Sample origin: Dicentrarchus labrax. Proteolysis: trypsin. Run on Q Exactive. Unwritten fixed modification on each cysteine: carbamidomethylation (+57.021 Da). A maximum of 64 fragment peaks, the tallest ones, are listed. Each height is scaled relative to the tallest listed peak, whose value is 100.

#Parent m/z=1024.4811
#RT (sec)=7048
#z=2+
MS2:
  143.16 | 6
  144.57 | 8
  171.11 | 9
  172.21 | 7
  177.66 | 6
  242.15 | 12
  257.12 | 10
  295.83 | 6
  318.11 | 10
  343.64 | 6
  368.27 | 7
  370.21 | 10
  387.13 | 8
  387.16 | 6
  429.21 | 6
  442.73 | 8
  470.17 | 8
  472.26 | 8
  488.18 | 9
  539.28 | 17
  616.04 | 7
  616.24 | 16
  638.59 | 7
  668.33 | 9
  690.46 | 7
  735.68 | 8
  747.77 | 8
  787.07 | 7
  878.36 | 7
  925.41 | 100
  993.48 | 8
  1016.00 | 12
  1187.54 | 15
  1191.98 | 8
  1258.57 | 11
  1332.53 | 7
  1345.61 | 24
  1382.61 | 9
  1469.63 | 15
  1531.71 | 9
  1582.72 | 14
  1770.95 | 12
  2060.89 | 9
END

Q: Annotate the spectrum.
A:
y(4)	539.28
y(5)	668.33
y(7)	925.41
y(9)	1187.54
y(10)	1258.57
y(11)	1345.61
b(2)	171.11
b(3)	242.15
b(4)	370.21
int. GAQ	257.12
int. PCE	387.13
int. PCET	488.18
int. PCETQ	616.24

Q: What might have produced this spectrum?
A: LGAQFWSAYVPCETQYK - 0.99

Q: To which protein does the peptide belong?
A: Dipeptidase (dpep1, A0A8C4I3W5), residues 82 to 98.

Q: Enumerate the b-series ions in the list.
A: b2, b3 and b4.

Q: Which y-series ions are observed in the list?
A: y4, y5, y7, y9, y10 and y11.